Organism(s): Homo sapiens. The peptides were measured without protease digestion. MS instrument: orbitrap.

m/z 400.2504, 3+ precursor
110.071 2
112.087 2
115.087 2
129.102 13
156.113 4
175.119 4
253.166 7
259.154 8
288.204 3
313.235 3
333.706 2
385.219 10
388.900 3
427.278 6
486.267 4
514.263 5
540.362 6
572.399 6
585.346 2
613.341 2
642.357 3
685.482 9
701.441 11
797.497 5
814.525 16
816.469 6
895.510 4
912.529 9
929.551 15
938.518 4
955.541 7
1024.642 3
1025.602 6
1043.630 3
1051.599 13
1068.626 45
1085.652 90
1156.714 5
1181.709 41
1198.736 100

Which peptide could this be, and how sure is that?
IRDEKIRRL
How sure: very high
Other possibilities: n/a

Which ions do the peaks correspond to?
Imm-R-NH3 112.087, b2-NH3 253.166, y2 288.204, b3 385.219, y3-NH3 427.278, a4 486.267, b4 514.263, y4-NH3 540.362, b5 642.357, y5 685.482, y6-NH3 797.497, y6 814.525, y7-NH3 912.529, y7 929.551, y8-NH3 1068.626, y8 1085.652, parent 1198.736

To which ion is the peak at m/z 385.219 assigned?
m/z 385.219 is due to b3, that is, the first 3 residues (IRD), charge 1+.